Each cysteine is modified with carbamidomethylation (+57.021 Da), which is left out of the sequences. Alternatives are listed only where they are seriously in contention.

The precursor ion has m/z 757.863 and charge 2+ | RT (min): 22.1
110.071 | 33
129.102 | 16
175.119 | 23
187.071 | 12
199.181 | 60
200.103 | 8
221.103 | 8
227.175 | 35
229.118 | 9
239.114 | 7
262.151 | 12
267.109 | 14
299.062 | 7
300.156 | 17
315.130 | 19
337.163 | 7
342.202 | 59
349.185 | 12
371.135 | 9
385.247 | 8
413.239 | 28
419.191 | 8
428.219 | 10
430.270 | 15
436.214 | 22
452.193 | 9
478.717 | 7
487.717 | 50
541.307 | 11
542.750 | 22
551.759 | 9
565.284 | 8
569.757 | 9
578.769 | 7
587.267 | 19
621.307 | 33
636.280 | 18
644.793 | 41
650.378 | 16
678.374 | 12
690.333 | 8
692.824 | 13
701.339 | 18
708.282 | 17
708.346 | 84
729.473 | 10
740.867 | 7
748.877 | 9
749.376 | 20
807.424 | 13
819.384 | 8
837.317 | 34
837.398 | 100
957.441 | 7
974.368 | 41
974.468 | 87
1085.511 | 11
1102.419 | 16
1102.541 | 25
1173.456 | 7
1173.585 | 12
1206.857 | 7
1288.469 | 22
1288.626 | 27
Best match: LLDAQHESGQSSSR 99%
Mods: none; Explained intensity: 34%; Cleavages seen: 9 of 13; Protein: BCL2/adenovirus E1B 19 kDa protein-interacting protein 3-like (BNIP3L, O60238); Position in protein: 75-88; Species: Homo sapiens
Marked peaks:
110.071 | 33 (imm(H))
129.102 | 16 (unknown)
175.119 | 23 (y1)
187.071 | 12 (unknown)
199.181 | 60 (a2)
200.103 | 8 (unknown)
221.103 | 8 (unknown)
227.175 | 35 (b2)
229.118 | 9 (unknown)
239.114 | 7 (unknown)
262.151 | 12 (y2)
267.109 | 14 (unknown)
299.062 | 7 (unknown)
300.156 | 17 (internal-LDA)
315.130 | 19 (internal-DAQ)
337.163 | 7 (internal-AQH)
342.202 | 59 (b3)
349.185 | 12 (y3)
371.135 | 9 (unknown)
385.247 | 8 (a4)
413.239 | 28 (b4)
419.191 | 8 (y8++)
428.219 | 10 (unknown)
430.270 | 15 (unknown)
436.214 | 22 (y4)
452.193 | 9 (unknown)
478.717 | 7 (y9-H2O++)
487.717 | 50 (y9++)
541.307 | 11 (b5)
542.750 | 22 (y10-H2O++)
551.759 | 9 (unknown)
565.284 | 8 (unknown)
569.757 | 9 (unknown)
578.769 | 7 (unknown)
587.267 | 19 (y11++)
621.307 | 33 (unknown)
636.280 | 18 (unknown)
644.793 | 41 (unknown)
650.378 | 16 (unknown)
678.374 | 12 (unknown)
690.333 | 8 (unknown)
692.824 | 13 (unknown)
701.339 | 18 (unknown)
708.282 | 17 (unknown)
708.346 | 84 (unknown)
729.473 | 10 (unknown)
740.867 | 7 (unknown)
748.877 | 9 (unknown)
749.376 | 20 (unknown)
807.424 | 13 (unknown)
819.384 | 8 (unknown)
837.317 | 34 (unknown)
837.398 | 100 (unknown)
957.441 | 7 (unknown)
974.368 | 41 (unknown)
974.468 | 87 (unknown)
1085.511 | 11 (unknown)
1102.419 | 16 (unknown)
1102.541 | 25 (unknown)
1173.456 | 7 (unknown)
1173.585 | 12 (unknown)
1206.857 | 7 (unknown)
1288.469 | 22 (unknown)
1288.626 | 27 (unknown)

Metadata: This one is from Homo sapiens. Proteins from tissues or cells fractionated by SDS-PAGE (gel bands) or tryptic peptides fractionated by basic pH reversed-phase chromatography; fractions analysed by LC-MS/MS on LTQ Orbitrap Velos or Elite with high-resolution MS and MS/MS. Conditions of this sample: clinical group: histologically normal; time: adult; material: frontal cortex; extract: basic reversed-phase peptide fractionation; method: basic reversed-phase fractionation, LTQ Orbitrap Elite; fraction: 23. Fragmentation method: HCD.